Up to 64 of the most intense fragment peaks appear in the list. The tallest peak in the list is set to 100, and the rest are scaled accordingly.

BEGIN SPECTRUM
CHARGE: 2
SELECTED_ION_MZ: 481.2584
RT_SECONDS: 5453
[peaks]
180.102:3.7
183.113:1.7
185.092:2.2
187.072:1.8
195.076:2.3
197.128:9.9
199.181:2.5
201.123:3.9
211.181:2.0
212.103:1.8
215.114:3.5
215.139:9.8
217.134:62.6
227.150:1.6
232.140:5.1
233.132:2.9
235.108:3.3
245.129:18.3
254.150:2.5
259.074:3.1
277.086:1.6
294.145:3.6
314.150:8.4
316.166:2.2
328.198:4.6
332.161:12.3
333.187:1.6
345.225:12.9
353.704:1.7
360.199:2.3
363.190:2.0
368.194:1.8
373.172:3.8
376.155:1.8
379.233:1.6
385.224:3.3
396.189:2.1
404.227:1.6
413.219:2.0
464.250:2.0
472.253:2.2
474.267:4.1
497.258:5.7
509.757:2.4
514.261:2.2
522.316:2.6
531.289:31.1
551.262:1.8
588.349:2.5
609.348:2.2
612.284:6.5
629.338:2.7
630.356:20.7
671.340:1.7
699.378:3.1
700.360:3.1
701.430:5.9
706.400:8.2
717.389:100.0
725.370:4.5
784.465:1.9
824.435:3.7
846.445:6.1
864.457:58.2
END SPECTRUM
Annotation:
187.072,internal GE
215.114,y2-NH3
217.134,a2
232.140,y2
235.108,internal FS
245.129,b2
314.150,b3-H2O
328.198,y3-NH3
332.161,b3
345.225,y3
373.172,internal SVGE
413.219,b4-H2O
472.253,precursor-H2O^2
474.267,y4
514.261,y5-NH3
531.289,y5
630.356,y6
699.378,y7-H2O
700.360,y7-NH3
717.389,y7
846.445,y8-H2O
864.457,y8
Top candidate: PFSVGEIGR
Reliability: 99%
Chemical formula: C43H68N12O13; Matched intensity: 74%; Bonds covered: 7 of 8; Source protein: Polyribonucleotide nucleotidyltransferase (pnp, Q8KBY3); Species: Chlorobaculum tepidum; Neutral mass: 960.502 Da; Order not shown by the fragments: G8-R9

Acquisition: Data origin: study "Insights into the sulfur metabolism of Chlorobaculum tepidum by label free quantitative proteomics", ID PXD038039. Sample species: Chlorobaculum tepidum TLS. The sample: material: whole cell lysate; time: 40 hours post incubation. The protease here was trypsin. Tandem mass spectra were obtained by HCD.